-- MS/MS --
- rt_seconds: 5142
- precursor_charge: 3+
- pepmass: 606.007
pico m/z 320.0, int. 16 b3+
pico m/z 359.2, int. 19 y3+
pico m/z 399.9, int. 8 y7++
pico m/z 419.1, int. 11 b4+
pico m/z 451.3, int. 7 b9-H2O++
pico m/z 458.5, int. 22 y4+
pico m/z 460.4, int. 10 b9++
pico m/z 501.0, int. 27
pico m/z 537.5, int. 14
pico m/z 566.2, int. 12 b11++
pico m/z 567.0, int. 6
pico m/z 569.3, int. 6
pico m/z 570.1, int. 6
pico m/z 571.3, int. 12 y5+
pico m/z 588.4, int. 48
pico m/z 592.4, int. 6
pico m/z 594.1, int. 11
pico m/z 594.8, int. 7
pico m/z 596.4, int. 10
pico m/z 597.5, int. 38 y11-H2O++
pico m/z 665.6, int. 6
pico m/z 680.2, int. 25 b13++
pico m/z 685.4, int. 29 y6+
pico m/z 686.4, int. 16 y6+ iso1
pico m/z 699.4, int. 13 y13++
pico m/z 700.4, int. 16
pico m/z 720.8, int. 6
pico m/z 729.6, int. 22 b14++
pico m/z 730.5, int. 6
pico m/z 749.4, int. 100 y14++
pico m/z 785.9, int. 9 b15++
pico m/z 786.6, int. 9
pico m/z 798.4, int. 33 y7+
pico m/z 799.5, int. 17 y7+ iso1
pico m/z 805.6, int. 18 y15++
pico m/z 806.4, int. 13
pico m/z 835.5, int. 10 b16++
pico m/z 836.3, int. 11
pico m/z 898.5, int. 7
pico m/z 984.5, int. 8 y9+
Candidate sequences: {"GC(mmts)IVDANLSVLNLVIVK": "99%"}
Protein's organism: Homo sapiens
Precursor neutral mass: 1814.999 Da

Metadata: Species in the dataset: Caenorhabditis elegans and Homo sapiens. Anti-HA immunoprecipitation, glycine elution; FASP (worms) or S-Trap (HEK293) trypsin digestion, C18 desalting; nanoLC C18 reversed-phase, data-dependent acquisition on Q Exactive HF (HCD) or Orbitrap Fusion (CID, ion trap); Proteome Discoverer/Mascot search. The sample: material: whole worms; genotype: HA::PAQR-2 (endogenous tag); extract: anti-HA immunoprecipitate; method: Orbitrap Fusion, CID ion trap. Enzymatic digestion was performed using trypsin. Fragmentation was done with CID. Fragment masses are of low resolution, good to about 0.5 m/z.